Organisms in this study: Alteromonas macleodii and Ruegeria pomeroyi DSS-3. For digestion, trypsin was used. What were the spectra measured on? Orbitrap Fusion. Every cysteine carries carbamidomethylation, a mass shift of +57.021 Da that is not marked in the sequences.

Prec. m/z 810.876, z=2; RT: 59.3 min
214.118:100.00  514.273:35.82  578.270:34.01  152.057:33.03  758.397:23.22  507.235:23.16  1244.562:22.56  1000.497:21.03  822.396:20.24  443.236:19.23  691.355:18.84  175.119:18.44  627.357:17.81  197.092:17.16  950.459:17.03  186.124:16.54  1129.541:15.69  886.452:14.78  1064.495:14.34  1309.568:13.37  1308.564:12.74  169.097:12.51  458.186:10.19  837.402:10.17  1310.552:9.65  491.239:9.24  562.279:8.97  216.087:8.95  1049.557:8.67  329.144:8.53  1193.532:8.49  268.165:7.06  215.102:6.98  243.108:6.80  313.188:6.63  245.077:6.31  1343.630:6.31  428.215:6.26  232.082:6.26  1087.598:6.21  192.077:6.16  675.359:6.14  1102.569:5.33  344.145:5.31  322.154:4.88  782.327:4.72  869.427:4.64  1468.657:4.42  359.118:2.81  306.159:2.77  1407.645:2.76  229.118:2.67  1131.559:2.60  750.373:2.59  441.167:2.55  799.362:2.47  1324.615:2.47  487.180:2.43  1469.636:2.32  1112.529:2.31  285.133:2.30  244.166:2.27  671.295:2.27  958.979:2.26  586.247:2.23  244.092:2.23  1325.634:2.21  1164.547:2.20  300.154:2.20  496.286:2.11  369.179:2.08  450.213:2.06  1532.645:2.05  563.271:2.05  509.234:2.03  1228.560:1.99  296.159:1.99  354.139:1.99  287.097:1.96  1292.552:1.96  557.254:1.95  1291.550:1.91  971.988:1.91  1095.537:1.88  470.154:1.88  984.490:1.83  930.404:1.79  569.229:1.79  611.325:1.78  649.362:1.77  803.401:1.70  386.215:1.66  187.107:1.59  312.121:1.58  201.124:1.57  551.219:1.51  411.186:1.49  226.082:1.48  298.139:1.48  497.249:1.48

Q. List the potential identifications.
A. VNVDENQMIAGQM[Oxidation]R [0.99]

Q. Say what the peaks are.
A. 214.118 = b2, 514.273 = y5-CH4SO, 578.270 = y5, 758.397 = y7-CH4SO, 507.235 = y4, 1244.562 = y11-CH4SO, 1000.497 = y9-CH4SO, 822.396 = y7, 443.236 = y4-CH4SO, 691.355 = y6, 175.119 = y1, 627.357 = y6-CH4SO, 197.092 = b2-NH3, 950.459 = y8, 186.124 = a2, 1129.541 = y10-CH4SO, 886.452 = y8-CH4SO, 1064.495 = y9, 1309.568 = y11 M+1, 1308.564 = y11, 458.186 = int NVDE, 329.144 = int NVD, 1193.532 = y10, 215.102 = int VD, 243.108 = int NQ, 313.188 = b3, 245.077 = int DE, 1343.630 = y12-CH4SO, 428.215 = b4, 344.145 = int VDE, 322.154 = y2, 782.327 = b7-NH3, 359.118 = int DEN, 1407.645 = y12, 799.362 = b7, 487.180 = int DENQ, 671.295 = b6, 244.092 = int EN, 450.213 = y3, 296.159 = b3-NH3, 1292.552 = y11-NH3 M+1, 557.254 = b5, 1291.550 = y11-NH3, 930.404 = b8, 386.215 = y3-CH4SO, 187.107 = int VD-CO, 411.186 = b4-NH3, 226.082 = int EN-H2O

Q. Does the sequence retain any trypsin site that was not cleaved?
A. None.

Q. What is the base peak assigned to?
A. The ion b2 accounts for m/z 214.118: the first 2 residues (VN), charge 1+.

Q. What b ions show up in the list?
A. b2, b3, b4, b5, b6, b7 and b8.

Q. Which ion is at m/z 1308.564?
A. The peak at m/z 1308.564 belongs to y11, i.e. the last 11 residues (DENQMIAGQMR), charge 1+.